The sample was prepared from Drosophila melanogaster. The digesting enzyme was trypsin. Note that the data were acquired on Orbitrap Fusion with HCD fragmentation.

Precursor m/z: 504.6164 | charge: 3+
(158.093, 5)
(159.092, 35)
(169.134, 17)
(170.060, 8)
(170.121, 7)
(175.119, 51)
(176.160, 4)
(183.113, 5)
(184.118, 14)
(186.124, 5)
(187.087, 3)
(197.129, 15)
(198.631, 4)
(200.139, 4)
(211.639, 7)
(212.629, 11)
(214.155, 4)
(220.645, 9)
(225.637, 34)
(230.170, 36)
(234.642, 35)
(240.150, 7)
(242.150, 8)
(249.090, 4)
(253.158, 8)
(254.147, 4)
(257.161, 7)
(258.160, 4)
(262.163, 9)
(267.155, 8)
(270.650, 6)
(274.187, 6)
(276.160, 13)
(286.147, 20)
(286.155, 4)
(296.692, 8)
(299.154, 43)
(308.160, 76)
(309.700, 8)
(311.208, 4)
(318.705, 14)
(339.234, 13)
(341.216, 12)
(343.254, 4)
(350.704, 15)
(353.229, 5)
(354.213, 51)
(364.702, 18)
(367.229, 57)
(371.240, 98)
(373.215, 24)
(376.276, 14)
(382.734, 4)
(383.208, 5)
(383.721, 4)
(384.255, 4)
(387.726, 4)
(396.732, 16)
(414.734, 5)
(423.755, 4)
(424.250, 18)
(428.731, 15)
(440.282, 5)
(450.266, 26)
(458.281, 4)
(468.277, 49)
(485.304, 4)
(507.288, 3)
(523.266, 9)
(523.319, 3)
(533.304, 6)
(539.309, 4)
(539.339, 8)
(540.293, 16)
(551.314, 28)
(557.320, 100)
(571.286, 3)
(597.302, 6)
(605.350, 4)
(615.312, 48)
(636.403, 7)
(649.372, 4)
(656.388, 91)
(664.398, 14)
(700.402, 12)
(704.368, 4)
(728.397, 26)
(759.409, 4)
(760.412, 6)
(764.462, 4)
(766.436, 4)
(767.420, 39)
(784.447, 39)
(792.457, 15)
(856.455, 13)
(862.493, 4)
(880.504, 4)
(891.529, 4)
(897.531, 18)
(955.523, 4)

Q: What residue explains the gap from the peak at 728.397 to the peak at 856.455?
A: A gap of 128.058 fits glutamine (Q), residue mass 128.059.

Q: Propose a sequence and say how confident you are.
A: [+229.1629]-HTM[+15.9949]LQVWPVR (99%)

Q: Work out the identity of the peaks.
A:
557.320: y4
371.240: y3
656.388: y5
308.160: b3++
367.229: b1
175.119: y1
354.213: y3-NH3
468.277: b2
615.312: b3
299.154: b3-H2O++
767.420: y6-NH3
784.447: y6
230.170: whole tag
234.642: b2++
159.092: imm W
225.637: b2-H2O++
551.314: b3-CH4SO
450.266: b2-H2O
728.397: b4
364.702: b4++
897.531: y7
169.134: int PV-CO
540.293: y4-NH3
428.731: b5++
197.129: int PV
792.457: b5-CH4SO
664.398: b4-CH4SO
184.118: b1++
856.455: b5
339.234: a1
341.216: int LQV
700.402: a4
242.150: int LQ
257.161: y2-NH3
274.187: y2
597.302: b3-H2O
270.650: y4-NH3++
353.229: y3-H2O
383.208: int VWP
186.124: y3++
440.282: a2
158.093: y1-NH3
214.155: int LQ-CO
286.155: int VW
880.504: y7-NH3
955.523: b6
539.309: y4-H2O
249.090: int TM[+15.9949]
891.529: b6-CH4SO
258.160: int VW-CO

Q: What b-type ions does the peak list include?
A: b1, b2, b3, b4, b5 and b6.

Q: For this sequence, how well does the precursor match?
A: The deviation from the calculated m/z of 504.6167 is -0.5 ppm.